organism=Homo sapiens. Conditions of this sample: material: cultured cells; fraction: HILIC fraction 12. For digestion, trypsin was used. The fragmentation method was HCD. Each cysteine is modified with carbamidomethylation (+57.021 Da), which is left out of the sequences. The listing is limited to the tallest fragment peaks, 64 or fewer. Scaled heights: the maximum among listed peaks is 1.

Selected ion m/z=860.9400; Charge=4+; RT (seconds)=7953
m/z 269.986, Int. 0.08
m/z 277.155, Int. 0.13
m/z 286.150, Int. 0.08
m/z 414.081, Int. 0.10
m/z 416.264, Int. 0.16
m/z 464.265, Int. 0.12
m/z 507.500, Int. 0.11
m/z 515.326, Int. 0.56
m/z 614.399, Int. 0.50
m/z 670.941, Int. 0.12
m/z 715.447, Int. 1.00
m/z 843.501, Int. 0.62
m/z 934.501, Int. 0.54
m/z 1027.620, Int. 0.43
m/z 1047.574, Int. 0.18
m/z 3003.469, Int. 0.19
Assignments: 286.150 y2-NH3, 416.264 y3, 515.326 y4, 614.399 y5, 715.447 y6, 843.501 y7, 1027.620 y9
Proposed sequence: YTLEQALLSASQEIEMHADN[+0.9840]PAAIQTVVLQR
Conf.: very weak
Competing matches: YTLEQ[+0.9840]ALLSASQEIEMHADNPAAIQTVVLQR (very weak); YTLEQALLSASQ[+0.9840]EIEMHADNPAAIQTVVLQR (very weak); YTLEQALLSASQEIEMHADNPAAIQTVVLQR via the M+1 peak (very weak)
Neutral mass: 3439.731 Da